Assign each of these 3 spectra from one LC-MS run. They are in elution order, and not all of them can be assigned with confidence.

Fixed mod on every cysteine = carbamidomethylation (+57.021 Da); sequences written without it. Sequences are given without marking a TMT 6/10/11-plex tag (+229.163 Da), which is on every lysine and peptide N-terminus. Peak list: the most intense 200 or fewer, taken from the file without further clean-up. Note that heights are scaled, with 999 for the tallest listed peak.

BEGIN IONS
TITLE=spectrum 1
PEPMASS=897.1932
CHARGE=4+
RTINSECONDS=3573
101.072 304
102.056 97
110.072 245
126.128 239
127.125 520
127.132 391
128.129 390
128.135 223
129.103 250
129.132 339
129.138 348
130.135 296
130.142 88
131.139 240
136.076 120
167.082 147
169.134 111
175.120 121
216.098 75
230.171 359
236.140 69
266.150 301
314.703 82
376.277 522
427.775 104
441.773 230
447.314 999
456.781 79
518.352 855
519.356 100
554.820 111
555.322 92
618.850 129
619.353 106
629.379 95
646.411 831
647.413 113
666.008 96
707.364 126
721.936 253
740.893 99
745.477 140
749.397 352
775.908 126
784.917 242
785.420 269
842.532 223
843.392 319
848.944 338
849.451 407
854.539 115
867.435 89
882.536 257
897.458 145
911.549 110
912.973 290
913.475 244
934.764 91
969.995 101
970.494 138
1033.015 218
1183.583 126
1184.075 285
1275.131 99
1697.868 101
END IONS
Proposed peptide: ARPSQLPEQSSSAQQNGS(+79.97)VSDIS(+79.97)PVQAAK (prob. 85%); or ARPSQLPEQSSSAQQNGSVS(+79.97)DIS(+79.97)PVQAAK (prob. 15%)
Calculated mass: 3584.7279 Da; Protein's organism: Mus musculus
Assignments for the leading candidate: 376.277 [y1 +K]; 447.314 [y2 +A]; 518.352 [y3 +A]; 646.411 [y4 +Q]; 745.477 [y5 +V]; 842.532 [y6 +P]; 882.536 [b6]; 441.773 [b6(2+)]; 554.820 [b8(2+) +PE]; 618.850 [b9(2+) +Q]; 749.397 [b12(2+) +SSS]; 784.917 [b13(2+) +A]; 848.944 [b14(2+) +Q]; 912.973 [b15(2+) +Q]; 969.995 [b16(2+) +N]; 629.379 [y4-NH3]; 911.549 [y7-H3PO4]; 775.908 [b13-H2O(2+)]; 1033.015 [b18-H3PO4(2+)]; 1183.583 [b21-H3PO4(2+)]; 854.539 [a6]; 216.098 [int(SQ)]; 101.072 [imm(Q)]; 102.056 [imm(E)]; 230.171 [tag ion]; 126.128 [reporter ion]; 127.125 [reporter ion]; 127.132 [reporter ion]; 128.129 [reporter ion]; 128.135 [reporter ion]; 129.132 [reporter ion]; 129.138 [reporter ion]; 130.135 [reporter ion]; 130.142 [reporter ion]; 131.139 [reporter ion]; 519.356 [y3 isotope]; 555.322 [b8(2+) isotope]; 619.353 [b9(2+) isotope]; 647.413 [y4 isotope]; 785.420 [b13(2+) isotope]; 849.451 [b14(2+) isotope]; 913.475 [b15(2+) isotope]; 970.494 [b16(2+) isotope]; 1184.075 [b21-H3PO4(2+) isotope]

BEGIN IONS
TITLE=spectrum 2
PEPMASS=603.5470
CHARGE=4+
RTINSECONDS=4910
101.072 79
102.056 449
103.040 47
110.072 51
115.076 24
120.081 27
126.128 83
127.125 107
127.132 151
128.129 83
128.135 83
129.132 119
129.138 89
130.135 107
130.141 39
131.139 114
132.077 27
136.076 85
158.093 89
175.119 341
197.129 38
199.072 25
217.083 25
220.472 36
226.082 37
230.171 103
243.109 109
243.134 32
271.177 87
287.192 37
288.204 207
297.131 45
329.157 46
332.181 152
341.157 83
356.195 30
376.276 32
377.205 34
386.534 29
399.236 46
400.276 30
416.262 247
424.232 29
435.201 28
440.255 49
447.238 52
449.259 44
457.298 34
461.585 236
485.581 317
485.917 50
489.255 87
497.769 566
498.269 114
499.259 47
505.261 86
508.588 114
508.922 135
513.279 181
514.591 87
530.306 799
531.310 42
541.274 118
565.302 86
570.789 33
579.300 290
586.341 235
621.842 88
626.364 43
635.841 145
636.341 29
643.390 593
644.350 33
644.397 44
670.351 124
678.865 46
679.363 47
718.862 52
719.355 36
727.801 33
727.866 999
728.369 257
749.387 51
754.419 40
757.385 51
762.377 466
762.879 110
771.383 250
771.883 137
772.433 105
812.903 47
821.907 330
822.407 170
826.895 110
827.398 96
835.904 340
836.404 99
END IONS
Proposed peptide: GLGEHRDYLS(+79.97)DSELNQLR (prob. 75%); or GLGEHRDYLSDS(+79.97)ELNQLR (prob. 25%)
Protein's organism: Mus musculus
Assignments for the leading candidate: 175.119 [y1 +R]; 288.204 [y2 +L]; 416.262 [y3 +Q]; 530.306 [y4 +N]; 643.390 [y5 +L]; 772.433 [y6 +E]; 287.192 [b1 +G]; 400.276 [b2 +L]; 457.298 [b3 +G]; 586.341 [b4 +E]; 440.255 [b6(2+) +HR]; 497.769 [b7(2+) +D]; 332.181 [b7(3+)]; 579.300 [b8(2+) +Y]; 386.534 [b8(3+)]; 635.841 [b9(2+) +L]; 424.232 [b9(3+)]; 158.093 [y1-NH3]; 271.177 [y2-NH3]; 399.236 [y3-NH3]; 513.279 [y4-NH3]; 626.364 [y5-NH3]; 754.419 [y6-H2O]; 489.255 [b7-NH3(2+)]; 570.789 [b8-NH3(2+)]; 670.351 [b10-H3PO4(2+)]; 727.866 [b11-H3PO4(2+)]; 771.383 [b12-H3PO4(2+)]; 835.904 [b13-H3PO4(2+)]; 199.072 [int(SE-H2O)]; 217.083 [int(SE)]; 243.109 [int(NQ)]; 243.134 [int(EL)]; 356.195 [int(LNQ)]; 435.201 [int(RDY)]; 101.072 [imm(Q)]; 102.056 [imm(E)]; 110.072 [imm(H)]; 136.076 [imm(Y)]; 230.171 [tag ion]; 126.128 [reporter ion]; 127.125 [reporter ion]; 127.132 [reporter ion]; 128.129 [reporter ion]; 128.135 [reporter ion]; 129.132 [reporter ion]; 129.138 [reporter ion]; 130.135 [reporter ion]; 130.141 [reporter ion]; 131.139 [reporter ion]; 498.269 [b7(2+) isotope]; 531.310 [y4 isotope]; 636.341 [b9(2+) isotope]; 644.397 [y5 isotope]; 728.369 [b11-H3PO4(2+) isotope]; 771.883 [b12-H3PO4(2+) isotope]; 836.404 [b13-H3PO4(2+) isotope]

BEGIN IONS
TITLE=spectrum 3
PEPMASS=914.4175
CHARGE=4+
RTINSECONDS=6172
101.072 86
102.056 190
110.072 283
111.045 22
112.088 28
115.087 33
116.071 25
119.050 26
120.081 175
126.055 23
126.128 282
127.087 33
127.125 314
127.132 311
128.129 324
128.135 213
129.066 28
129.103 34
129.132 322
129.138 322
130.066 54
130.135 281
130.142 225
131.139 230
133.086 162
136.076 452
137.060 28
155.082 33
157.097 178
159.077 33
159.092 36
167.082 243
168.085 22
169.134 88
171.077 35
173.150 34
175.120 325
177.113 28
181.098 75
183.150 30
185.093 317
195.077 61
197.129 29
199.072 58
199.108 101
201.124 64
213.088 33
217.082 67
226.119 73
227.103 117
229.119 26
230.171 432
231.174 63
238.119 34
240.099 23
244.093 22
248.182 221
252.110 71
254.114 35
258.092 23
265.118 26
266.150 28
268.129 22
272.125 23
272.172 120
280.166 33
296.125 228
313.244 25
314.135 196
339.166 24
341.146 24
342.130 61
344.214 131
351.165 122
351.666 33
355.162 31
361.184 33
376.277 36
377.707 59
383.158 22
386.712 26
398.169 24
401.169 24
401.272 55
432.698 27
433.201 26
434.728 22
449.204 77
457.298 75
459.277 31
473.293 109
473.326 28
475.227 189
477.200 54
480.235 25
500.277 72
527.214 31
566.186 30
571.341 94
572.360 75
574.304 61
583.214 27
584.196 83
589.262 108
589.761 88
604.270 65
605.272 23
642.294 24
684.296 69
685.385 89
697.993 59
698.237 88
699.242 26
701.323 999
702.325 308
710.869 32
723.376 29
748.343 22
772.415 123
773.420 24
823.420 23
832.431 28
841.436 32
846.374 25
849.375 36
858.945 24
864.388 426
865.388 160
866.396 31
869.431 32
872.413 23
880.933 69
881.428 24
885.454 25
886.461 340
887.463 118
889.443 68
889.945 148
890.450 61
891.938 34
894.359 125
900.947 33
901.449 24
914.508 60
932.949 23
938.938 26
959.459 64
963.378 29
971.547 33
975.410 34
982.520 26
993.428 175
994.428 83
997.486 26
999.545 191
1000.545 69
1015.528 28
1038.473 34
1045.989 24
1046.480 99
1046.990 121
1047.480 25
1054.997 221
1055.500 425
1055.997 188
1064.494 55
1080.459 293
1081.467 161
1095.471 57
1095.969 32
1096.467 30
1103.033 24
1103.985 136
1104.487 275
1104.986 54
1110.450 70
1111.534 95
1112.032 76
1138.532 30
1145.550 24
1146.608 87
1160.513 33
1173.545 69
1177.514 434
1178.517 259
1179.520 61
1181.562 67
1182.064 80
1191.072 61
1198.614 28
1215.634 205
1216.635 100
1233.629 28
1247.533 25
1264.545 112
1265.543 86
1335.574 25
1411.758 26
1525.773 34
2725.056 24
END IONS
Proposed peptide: NLNNSNLFS(+79.97)PVNHDSEDLASPSEYPENGER (prob. 98%)
Calculated mass: 3653.6110 Da; Protein's organism: Mus musculus
Assignments: 175.120 [y1 +R]; 361.184 [y3 +GE]; 181.098 [y3(2+)]; 475.227 [y4 +N]; 238.119 [y4(2+)]; 604.270 [y5 +E]; 701.323 [y6 +P]; 351.165 [y6(2+)]; 864.388 [y7 +Y]; 432.698 [y7(2+)]; 993.428 [y8 +E]; 1080.459 [y9 +S]; 1177.514 [y10 +P]; 589.262 [y10(2+)]; 1264.545 [y11 +S]; 1335.574 [y12 +A]; 1104.487 [y29(3+)]; 344.214 [b1 +N]; 457.298 [b2 +L]; 571.341 [b3 +N]; 685.385 [b4 +N]; 772.415 [b5 +S]; 886.461 [b6 +N]; 999.545 [b7 +L]; 1146.608 [b8 +F]; 1046.480 [b16(2+)]; 1103.985 [b17(2+) +D]; 684.296 [y6-NH3]; 846.374 [y7-H2O]; 975.410 [y8-H2O]; 869.431 [b6-NH3]; 982.520 [b7-NH3]; 1215.634 [b9-H3PO4]; 1411.758 [b11-H3PO4]; 872.413 [b13-NH3(2+)]; 889.443 [b14-H3PO4(2+)]; 997.486 [b16-H3PO4(2+)]; 1054.997 [b17-H3PO4(2+)]; 1095.471 [b17-NH3(2+)]; 1111.534 [b18-H3PO4(2+)]; 971.547 [a7]; 157.097 [int(SP-CO)]; 159.077 [int(AS)]; 167.082 [int(SP-H2O)]; 169.134 [int(PV-CO)]; 185.093 [int(SP)]; 197.129 [int(PV)]; 199.072 [int(SE-H2O)]; 199.108 [int(PE-CO)]; 201.124 [int(DL-CO)]; 217.082 [int(SE)]; 227.103 [int(PE)]; 229.119 [int(DL)]; 244.093 [int(EN)]; 252.110 [int(NH)]; 254.114 [int(SPS-H2O)]; 272.125 [int(SPS)]; 296.125 [int(PSE-H2O)]; 314.135 [int(PSE)]; 341.146 [int(PEN)]; 398.169 [int(PENG)]; 401.169 [int(SPSE)]; 477.200 [int(PSEY)]; 527.214 [int(PENGE)]; 102.056 [imm(E)]; 110.072 [imm(H)]; 112.088 [imm(R-NH3)]; 120.081 [imm(F)]; 136.076 [imm(Y)]; 230.171 [tag ion]; 126.128 [reporter ion]; 127.125 [reporter ion]; 127.132 [reporter ion]; 128.129 [reporter ion]; 128.135 [reporter ion]; 129.132 [reporter ion]; 129.138 [reporter ion]; 130.135 [reporter ion]; 130.142 [reporter ion]; 131.139 [reporter ion]; 168.085 [int(SP-H2O) isotope]; 231.174 [tag ion isotope]; 351.666 [y6(2+) isotope]; 433.201 [y7(2+) isotope]; 589.761 [y10(2+) isotope]; 605.272 [y5 isotope]; 702.325 [y6 isotope]; 773.420 [b5 isotope]; 865.388 [y7 isotope]; 866.396 [y7 2nd isotope]; 887.463 [b6 isotope]; 994.428 [y8 isotope]; 1000.545 [b7 isotope]; 1046.990 [b16(2+) isotope]; 1055.500 [b17-H3PO4(2+) isotope]; 1055.997 [b17-H3PO4(2+) 2nd isotope]; 1081.467 [y9 isotope]; 1095.969 [b17-NH3(2+) isotope]; 1096.467 [b17-NH3(2+) 2nd isotope]; 1112.032 [b18-H3PO4(2+) isotope]; 1178.517 [y10 isotope]; 1179.520 [y10 2nd isotope]; 1216.635 [b9-H3PO4 isotope]; 1265.543 [y11 isotope]

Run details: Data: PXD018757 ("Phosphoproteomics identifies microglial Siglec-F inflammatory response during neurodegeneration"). Species sampled: Mus musculus. Experimental condition: method: TMT labelled, phosphopeptide enrichment, LC-MS/MS. Enzyme used for proteolysis: trypsin. Fragmentation was done with HCD.